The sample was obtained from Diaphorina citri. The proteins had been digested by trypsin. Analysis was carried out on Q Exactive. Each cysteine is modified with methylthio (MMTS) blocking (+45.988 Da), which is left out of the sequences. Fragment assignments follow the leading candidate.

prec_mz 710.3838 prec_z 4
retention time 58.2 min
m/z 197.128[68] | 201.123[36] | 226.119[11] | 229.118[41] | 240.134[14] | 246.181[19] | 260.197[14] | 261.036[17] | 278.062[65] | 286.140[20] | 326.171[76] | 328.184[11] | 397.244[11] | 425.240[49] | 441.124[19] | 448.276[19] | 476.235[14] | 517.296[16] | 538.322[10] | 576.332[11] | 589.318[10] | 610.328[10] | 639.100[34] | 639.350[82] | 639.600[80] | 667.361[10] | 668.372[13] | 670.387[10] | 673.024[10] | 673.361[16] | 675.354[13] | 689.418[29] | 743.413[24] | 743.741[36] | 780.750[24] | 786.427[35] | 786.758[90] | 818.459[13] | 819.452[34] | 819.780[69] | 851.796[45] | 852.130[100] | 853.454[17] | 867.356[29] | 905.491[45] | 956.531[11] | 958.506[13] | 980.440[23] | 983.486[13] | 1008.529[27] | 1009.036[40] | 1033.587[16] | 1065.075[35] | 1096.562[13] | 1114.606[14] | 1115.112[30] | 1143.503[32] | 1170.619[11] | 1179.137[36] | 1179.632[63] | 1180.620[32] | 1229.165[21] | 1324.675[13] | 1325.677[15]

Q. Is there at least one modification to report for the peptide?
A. The answer is no.

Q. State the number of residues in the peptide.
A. The peptide has 26 residues.

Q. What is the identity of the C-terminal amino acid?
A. It is lysine (K).

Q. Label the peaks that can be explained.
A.
- 260.197: y2
- 448.276: y4
- 576.332: y5
- 689.418: y6
- 818.459: y7
- 905.491: y8
- 1033.587: y9
- 517.296: y9^2
- 610.328: y11^2
- 1008.529: y18^2
- 1065.075: y19^2
- 1114.606: y20^2
- 743.413: y20^3
- 1179.137: y21^2
- 786.427: y21^3
- 819.452: y22^3
- 851.796: y23^3
- 639.100: y23^4
- 286.140: b3
- 1170.619: y21-NH3^2
- 958.506: b18-H2O^2
- 326.171: int. DLP
- 328.184: int. VEV
- 425.240: int. DLPV
- 538.322: int. PVEVI
- 639.350: y23^4 iso1
- 639.600: y23^4 iso2
- 743.741: y20^3 iso1
- 786.758: y21^3 iso1
- 819.780: y22^3 iso1
- 852.130: y23^3 iso1
- 1009.036: y18^2 iso1
- 1115.112: y20^2 iso1
- 1179.632: y21^2 iso1

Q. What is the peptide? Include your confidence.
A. GDLPVEVITARPLEEADKSELQSTLK, probability 0.99